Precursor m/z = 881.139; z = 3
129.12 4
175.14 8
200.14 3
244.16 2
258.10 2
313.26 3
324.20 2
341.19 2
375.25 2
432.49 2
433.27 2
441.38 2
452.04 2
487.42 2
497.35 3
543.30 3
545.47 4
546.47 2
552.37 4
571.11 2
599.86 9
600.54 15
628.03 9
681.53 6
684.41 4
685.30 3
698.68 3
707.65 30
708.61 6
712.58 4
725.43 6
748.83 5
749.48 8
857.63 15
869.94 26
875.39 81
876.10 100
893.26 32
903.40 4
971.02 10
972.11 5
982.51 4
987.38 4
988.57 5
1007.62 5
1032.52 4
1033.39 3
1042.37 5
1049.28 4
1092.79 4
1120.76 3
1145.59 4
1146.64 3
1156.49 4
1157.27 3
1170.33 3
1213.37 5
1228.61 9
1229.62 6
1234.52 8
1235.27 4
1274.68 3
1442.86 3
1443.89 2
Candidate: QALQTSQAERDTARLDKELLAQR (prob. 0.99)
Modifications: none | Calculated monoisotopic mass: 2640.3943 Da | Share of listed intensity explained: 39% | Backbone bonds with an ion: 9 of 22 | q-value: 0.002 | Neutral mass: 2640.395 Da | Order not fixed by the main ion series: Q1-A2, T5-D11, T12-R14, L15-D16, K17-E18, L19-A21
Fragment ions: y1 175.14, b2 200.14, b3 313.26, b4 441.38, y9^2 543.30, y5 600.54, y12^2 707.65, y7 857.63, precursor-H2O^3 875.39, b16^2 893.26, b21^2 1170.33, b11 1228.61, b11+i 1229.62

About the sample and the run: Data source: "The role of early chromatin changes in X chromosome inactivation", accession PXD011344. This one is from Mus musculus. For digestion, trypsin was used. Data were collected with HCD fragmentation on Orbitrap Fusion. The fragment scans are low resolution (about ±0.5 m/z).